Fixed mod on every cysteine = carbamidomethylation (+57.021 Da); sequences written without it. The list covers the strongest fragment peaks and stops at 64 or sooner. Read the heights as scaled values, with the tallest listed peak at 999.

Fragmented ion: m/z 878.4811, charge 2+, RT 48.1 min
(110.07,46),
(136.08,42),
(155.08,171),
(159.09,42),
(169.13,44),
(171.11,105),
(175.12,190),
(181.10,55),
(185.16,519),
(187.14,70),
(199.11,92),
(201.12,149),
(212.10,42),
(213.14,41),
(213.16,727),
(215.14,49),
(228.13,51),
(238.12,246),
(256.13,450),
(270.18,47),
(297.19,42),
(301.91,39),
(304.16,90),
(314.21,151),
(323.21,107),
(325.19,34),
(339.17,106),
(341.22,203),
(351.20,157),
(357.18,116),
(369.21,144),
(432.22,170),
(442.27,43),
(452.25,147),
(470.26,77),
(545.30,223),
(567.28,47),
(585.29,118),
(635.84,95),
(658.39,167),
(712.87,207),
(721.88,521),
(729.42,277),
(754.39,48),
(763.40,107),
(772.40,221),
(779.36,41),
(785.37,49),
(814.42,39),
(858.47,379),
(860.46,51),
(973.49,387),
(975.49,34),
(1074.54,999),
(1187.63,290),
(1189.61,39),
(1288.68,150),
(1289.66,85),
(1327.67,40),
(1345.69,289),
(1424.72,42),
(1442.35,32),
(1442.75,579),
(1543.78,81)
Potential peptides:
1) IVTPGTITDEALLQER: 99%
Molecular formula: C76H130N20O27
Precursor error: +3.5 ppm
Matched intensity: 83%
Bond coverage: 14 of 15
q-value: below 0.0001
Explained peaks: 155.08 [int PG] | 171.11 [int TP-CO] | 175.12 [y1+] | 181.10 [int TP-H2O] | 185.16 [a2+] | 187.14 [int TI-CO] | 199.11 [int TP] | 201.12 [int VT] | 213.16 [b2+] | 215.14 [int TI] | 238.12 [int TPG-H2O] | 256.13 [int TPG] | 304.16 [y2+] | 314.21 [b3+] | 357.18 [int TPGT] | 369.21 [int PGTI] | 432.22 [y3+] | 470.26 [int PGTIT] | 545.30 [y4+] | 585.29 [int PGTITD] | 635.84 [y11-H2O++] | 658.39 [y5+] | 712.87 [y13-H2O++] | 721.88 [y13++] | 729.42 [y6+] | 763.40 [y14-H2O++] | 772.40 [y14++] | 858.47 [y7+] | 973.49 [y8+] | 1074.54 [y9+] | 1187.63 [y10+] | 1288.68 [y11+] | 1345.69 [y12+] | 1424.72 [y13-H2O+] | 1442.75 [y13+] | 1543.78 [y14+]

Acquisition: Proteolysis: trypsin. Measured on Q Exactive (HCD).